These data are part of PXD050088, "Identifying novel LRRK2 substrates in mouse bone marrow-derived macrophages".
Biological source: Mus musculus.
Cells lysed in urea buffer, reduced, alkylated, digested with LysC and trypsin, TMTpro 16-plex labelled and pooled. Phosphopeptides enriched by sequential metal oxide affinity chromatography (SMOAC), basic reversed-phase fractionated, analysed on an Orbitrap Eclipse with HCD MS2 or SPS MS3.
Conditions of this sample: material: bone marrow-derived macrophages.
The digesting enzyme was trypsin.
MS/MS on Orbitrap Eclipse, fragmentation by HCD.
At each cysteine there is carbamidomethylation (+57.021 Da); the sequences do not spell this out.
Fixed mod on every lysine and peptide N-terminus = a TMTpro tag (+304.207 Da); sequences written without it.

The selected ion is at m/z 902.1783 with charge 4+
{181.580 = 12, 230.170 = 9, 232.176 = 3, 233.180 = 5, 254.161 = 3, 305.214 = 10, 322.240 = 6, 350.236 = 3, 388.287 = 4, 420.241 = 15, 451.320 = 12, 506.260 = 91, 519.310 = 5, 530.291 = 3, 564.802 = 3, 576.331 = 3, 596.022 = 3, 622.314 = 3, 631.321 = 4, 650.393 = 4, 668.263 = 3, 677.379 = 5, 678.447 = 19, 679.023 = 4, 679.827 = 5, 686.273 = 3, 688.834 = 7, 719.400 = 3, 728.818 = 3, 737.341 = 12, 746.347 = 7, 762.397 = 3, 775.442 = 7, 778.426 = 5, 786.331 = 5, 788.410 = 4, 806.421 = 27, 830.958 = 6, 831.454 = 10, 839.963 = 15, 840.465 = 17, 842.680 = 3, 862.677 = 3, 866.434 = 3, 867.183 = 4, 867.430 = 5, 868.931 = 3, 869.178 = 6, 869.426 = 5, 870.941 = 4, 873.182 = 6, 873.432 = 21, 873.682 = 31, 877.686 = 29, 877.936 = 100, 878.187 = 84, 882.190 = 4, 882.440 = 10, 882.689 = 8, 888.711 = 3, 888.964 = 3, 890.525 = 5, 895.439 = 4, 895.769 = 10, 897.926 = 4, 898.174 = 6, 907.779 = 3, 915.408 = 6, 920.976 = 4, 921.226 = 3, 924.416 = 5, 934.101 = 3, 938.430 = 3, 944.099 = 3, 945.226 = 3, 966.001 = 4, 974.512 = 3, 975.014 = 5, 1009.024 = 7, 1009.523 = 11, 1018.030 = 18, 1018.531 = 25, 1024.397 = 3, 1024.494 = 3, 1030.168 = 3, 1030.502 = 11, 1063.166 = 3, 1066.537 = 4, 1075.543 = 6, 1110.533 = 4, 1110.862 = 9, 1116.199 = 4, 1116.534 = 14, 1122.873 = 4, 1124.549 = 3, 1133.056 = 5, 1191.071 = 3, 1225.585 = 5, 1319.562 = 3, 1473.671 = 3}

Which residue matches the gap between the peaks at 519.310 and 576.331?
Delta = 57.021; match: glycine (G) (residue mass 57.021).

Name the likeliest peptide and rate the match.
* DVGTEPRS(ph)DDDSPGDESYPRRPDNLK	99%

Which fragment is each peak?
tag ion	305.214
b1	420.241
y1	451.320
b2	519.310
b7(2+)	530.291
b8-H3PO4(2+)	564.802
b3	576.331
b9-H3PO4(2+)	622.314
y8(2+)	650.393
b4	677.379
y3	678.447
y15(3+)	679.023
b10-H3PO4(2+)	679.827
b10(2+)	728.818
b11-H3PO4(2+)	737.341
y10(2+)	775.442
a5	778.426
b11(2+)	786.331
b5-H2O	788.410
b5	806.421
y11-H2O(2+)	830.958
y11-NH3(2+)	831.454
y11(2+)	839.963
y11(2+)+i	840.465
prec-H3PO4(4+)	877.686
prec-H3PO4(4+)+i	877.936
prec-H3PO4(4+)+2i	878.187
y12-NH3(2+)	888.964
y5	890.525
prec-NH3(4+)	897.926
prec-NH3(4+)+i	898.174
b15-H3PO4(2+)	915.408
y21(3+)	934.101
y14-NH3(2+)	966.001
y14(2+)	974.512
y14(2+)+i	975.014
y15-H2O(2+)	1009.024
y15-NH3(2+)	1009.523
y15(2+)	1018.030
y15(2+)+i	1018.531
y16-H2O(2+)	1066.537
y16(2+)	1075.543
y17-NH3(2+)	1124.549
y17(2+)	1133.056
b11-H3PO4	1473.671